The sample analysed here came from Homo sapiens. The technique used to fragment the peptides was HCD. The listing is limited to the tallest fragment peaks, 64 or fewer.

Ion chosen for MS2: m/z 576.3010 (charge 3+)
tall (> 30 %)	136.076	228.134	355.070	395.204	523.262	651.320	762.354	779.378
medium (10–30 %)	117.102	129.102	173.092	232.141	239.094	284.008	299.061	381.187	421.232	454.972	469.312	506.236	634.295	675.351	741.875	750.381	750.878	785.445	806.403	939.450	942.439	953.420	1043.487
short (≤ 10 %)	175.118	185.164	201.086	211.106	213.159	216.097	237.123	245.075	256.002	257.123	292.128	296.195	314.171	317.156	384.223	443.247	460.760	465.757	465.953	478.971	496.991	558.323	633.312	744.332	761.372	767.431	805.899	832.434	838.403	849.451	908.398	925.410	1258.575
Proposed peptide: (carb)-RRISQTYQQQYGR [0.90]
Modified residues: carbamylation on the N-terminus | Monoisotopic mass: 1725.8659 Da | Protein: Annexin A4 (ANXA4, P09525) | Taxon: Homo sapiens | Observed mass: 1725.881 Da | Residues whose order the peaks leave open: R1-I3, S4-Q5
Assignments: 175.12 -> y1; 232.14 -> y2; 395.20 -> y3; 523.26 -> y4; 651.32 -> y5; 779.38 -> y6; 942.44 -> y7; 1043.49 -> y8; 1258.58 -> y10; 785.45 -> b6; 506.24 -> y4-NH3; 634.30 -> y5-NH3; 762.35 -> y6-NH3; 925.41 -> y7-NH3; 767.43 -> b6-H2O; 216.10 -> int SQ; 257.12 -> int QQ; 292.13 -> int YQ; 136.08 -> imm(Y)